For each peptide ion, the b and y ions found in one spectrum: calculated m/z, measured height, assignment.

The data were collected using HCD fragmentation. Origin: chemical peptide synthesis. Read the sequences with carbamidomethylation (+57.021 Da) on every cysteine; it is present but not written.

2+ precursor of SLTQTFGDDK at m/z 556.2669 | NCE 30
147.113 11 y1+
201.123 47 b2+
262.140 35 y2+
302.171 11 b3+
377.167 5 y3+
434.188 24 y4+
456.209 9 y8++
581.257 34 y5+
682.304 78 y6+
810.363 23 y7+
911.411 100 y8+

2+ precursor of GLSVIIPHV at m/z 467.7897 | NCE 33
118.086 1 y1+
171.113 15 b2+
255.145 22 y2+
258.145 9 b3+
289.687 1 y5++
352.198 100 y3+
357.213 1 b4+
409.250 1 b8++
465.282 10 y4+
470.297 1 b5+
578.366 12 y5+
677.434 2 y6+
764.466 5 y7+

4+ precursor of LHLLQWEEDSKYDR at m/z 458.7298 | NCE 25
175.119 22 y1+
239.163 2 b4++
251.150 34 b2+
290.146 6 y2+
303.192 7 b5++
334.672 38 y5++
364.234 65 b3+
392.185 14 y6++
396.232 2 b6++
409.847 4 y9+++
453.209 22 y3+
456.707 52 y7++
477.318 47 b4+
521.228 91 y8++
581.304 5 y4+
605.377 35 b5+
614.267 100 y9++
668.336 10 y5+
678.297 2 y10++
783.363 10 y6+
791.381 3 y12++
791.456 6 b6+
912.406 13 y7+
920.499 2 b7+
1041.448 4 y8+

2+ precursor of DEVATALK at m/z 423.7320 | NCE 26
147.113 13 y1+
245.077 85 b2+
260.197 8 y2+
301.697 4 y6++
331.234 8 y3+
344.145 10 b3+
432.282 17 y4+
503.319 83 y5+
602.387 100 y6+

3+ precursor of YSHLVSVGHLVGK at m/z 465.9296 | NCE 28
147.113 100 y1+
204.134 42 y2+
251.103 52 b2+
277.176 29 y5++
303.203 32 y3+
305.687 30 y6++
388.162 44 b3+
398.737 32 y8++
416.287 44 y4+
448.272 28 y9++
490.751 48 b9++
501.246 20 b4+
504.814 45 y10++
547.293 64 b10++
553.346 22 y5+
573.343 77 y11++
610.367 78 y6+
796.468 36 y8+

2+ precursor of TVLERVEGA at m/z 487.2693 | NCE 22
147.076 6 y2+
201.123 42 b2+
276.119 1 y3+
314.207 4 b3+
375.187 1 y4+
387.211 11 y7++
414.235 3 b7++
436.745 2 y8++
442.745 2 b8++
443.250 2 b4+
531.289 4 y5+
599.351 2 b5+
660.331 14 y6+
698.420 4 b6+
773.415 100 y7+
827.462 9 b7+
872.484 1 y8+
884.484 1 b8+

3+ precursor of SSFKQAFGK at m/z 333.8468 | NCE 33
147.113 47 y1+
175.071 20 b2+
176.105 1 y3++
204.134 100 y2+
339.700 10 y6++
351.203 58 y3+
413.235 6 y7++
422.240 37 y4+
456.751 1 y8++
550.298 29 y5+
578.293 4 b5+
678.393 28 y6+

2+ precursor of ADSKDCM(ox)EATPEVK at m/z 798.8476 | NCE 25
147.113 6 y1+
246.181 18 y2+
472.277 46 y4+
517.225 9 b5+
573.324 10 y5+
644.361 4 y6+
662.300 5 y11++
676.261 5 b12++
677.256 2 b6+
705.816 100 y12++
725.795 4 b13++
763.329 5 y13++
773.404 3 y7+
824.291 3 b7+
953.334 4 b8+
1024.371 9 b9+
1080.470 7 y9+
1125.419 28 b10+
1195.497 17 y10+
1351.514 11 b12+
1450.583 5 b13+

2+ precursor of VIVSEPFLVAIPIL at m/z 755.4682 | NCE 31
132.102 3 y1+
213.160 19 b2+
245.186 14 y2+
312.228 5 b3+
342.239 100 y3+
455.323 5 y4+
772.424 8 b7+
885.508 10 b8+
984.576 4 b9+
1055.614 11 b10+
1168.698 3 b11+

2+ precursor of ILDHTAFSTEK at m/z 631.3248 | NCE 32
147.113 80 y1+
227.175 34 b2+
276.155 29 y2+
342.202 15 b3+
377.203 19 y3+
443.227 3 b8++
460.727 85 y8++
464.235 32 y4+
479.261 25 b4+
518.241 93 y9++
574.783 84 y10++
580.309 19 b5+
611.304 31 y5+
651.346 19 b6+
682.341 73 y6+
783.388 100 y7+
798.414 26 b7+
885.446 9 b8+
920.447 47 y8+
986.494 5 b9+
1035.474 96 y9+
1115.537 9 b10+
1148.558 17 y10+

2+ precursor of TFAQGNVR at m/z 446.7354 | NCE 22
175.119 2 y1+
249.123 52 b2+
274.187 1 y2+
287.159 2 y5++
320.160 12 b3+
322.677 9 y6++
388.230 2 y3+
396.212 9 y7++
445.252 26 y4+
448.219 3 b4+
505.241 1 b5+
573.310 26 y5+
619.283 1 b6+
644.347 100 y6+
718.352 1 b7+
791.416 2 y7+

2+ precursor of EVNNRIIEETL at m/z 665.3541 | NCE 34
132.102 47 y1+
229.118 13 b2+
233.150 100 y2+
307.156 2 b5++
362.192 5 y3+
363.698 5 b6++
420.240 3 b7++
484.762 6 b8++
549.283 3 b9++
599.807 2 b10++
613.305 32 b5+
726.389 37 b6+
839.473 68 b7+
873.504 3 y7+
968.516 74 b8+
987.547 5 y8+
1097.559 81 b9+
1101.590 26 y9+
1198.606 12 b10+

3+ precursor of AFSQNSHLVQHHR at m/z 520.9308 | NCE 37
175.119 55 y1+
219.113 25 b2+
312.178 38 y2+
449.237 44 y3+
463.757 23 y7++
507.273 9 y8++
564.294 32 y9++
577.295 63 y4+
628.324 5 y10++
671.840 100 y11++
676.364 83 y5+
745.374 7 y12++
789.448 73 y6+
926.507 28 y7+
1013.539 23 y8+
1127.582 19 y9+